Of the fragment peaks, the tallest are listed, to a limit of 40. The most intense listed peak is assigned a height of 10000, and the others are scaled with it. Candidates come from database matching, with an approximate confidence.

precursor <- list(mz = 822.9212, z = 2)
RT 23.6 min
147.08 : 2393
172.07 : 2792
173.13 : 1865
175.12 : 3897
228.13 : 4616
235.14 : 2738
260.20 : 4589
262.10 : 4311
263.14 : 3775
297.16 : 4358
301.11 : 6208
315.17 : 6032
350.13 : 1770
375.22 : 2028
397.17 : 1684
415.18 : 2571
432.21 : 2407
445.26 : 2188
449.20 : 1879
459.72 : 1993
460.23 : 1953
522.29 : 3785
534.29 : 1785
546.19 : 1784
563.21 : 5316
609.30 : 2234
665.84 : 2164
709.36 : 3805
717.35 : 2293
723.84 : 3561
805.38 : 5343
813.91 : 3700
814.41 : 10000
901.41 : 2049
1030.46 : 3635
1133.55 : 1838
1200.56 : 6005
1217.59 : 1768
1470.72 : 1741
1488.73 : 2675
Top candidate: LNSIGLENTEENRR [90%]
Chemical formula: C66H113N23O26
Calculated mass: 1643.8227 Da
Explained intensity: 41%
Bonds covered: 6 of 13
Order not shown by the fragments: L1-N2, G5-E7, N8-E11, N12-R13
Labelled peaks: {"175.12": "y1", "228.13": "b2", "297.16": "b3-18", "315.17": "b3", "445.26": "y3", "459.72": "y7^2", "609.30": "y10^2", "665.84": "y11^2", "709.36": "y12^2", "813.91": "precursor-18^2", "814.41": "precursor-17^2", "901.41": "y7-17", "1030.46": "y8-17", "1217.59": "y10", "1470.72": "b13"}

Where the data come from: Digest: trypsin. Frag. method: HCD.